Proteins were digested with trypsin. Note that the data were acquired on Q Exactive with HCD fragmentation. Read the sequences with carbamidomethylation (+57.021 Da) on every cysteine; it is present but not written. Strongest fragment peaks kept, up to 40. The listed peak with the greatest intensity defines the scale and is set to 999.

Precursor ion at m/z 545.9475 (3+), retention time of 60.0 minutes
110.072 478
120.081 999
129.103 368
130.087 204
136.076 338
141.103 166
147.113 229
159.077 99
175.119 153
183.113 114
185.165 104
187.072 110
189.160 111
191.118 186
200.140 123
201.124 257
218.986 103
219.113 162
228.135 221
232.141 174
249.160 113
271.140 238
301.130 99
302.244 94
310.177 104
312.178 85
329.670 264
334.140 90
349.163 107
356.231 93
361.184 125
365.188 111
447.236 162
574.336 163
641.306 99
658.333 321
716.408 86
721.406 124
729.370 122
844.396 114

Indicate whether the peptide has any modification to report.
Yes: a diglycine remnant of ubiquitin on K2.

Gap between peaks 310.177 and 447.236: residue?
The observed gap, 137.059, agrees with the residue mass of histidine (H), 137.059.

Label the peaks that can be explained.
- F immonium, 120.081
- H immonium, 110.072
- y1-H2O, 129.103
- Y immonium, 136.076
- y5, 658.333
- y5++, 329.670
- y1, 147.113
- y1-NH3, 130.087
- int. FA-CO, 191.118
- b4, 574.336
- y3, 447.236
- int. FA, 219.113
- b5, 721.406
- y6, 729.370
- y7, 844.396
- y6++, 365.188
- int. AD, 187.072
- int. PNH, 349.163
- y2, 310.177
- int. AD-CO, 159.077
- y5-NH3, 641.306
- int. HY, 301.130
- b2, 356.231
- int. FAD, 334.140

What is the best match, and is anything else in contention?
1. LK[GG]FAFADAPNHYK: 99%

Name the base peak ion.
The peak at m/z 120.081 is F immonium: the immonium ion of phenylalanine.

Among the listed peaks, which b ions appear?
b2, b4 and b5.

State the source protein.
TBC1 domain family member 22A (TBC1D22A, Q8WUA7), residues 504 to 516.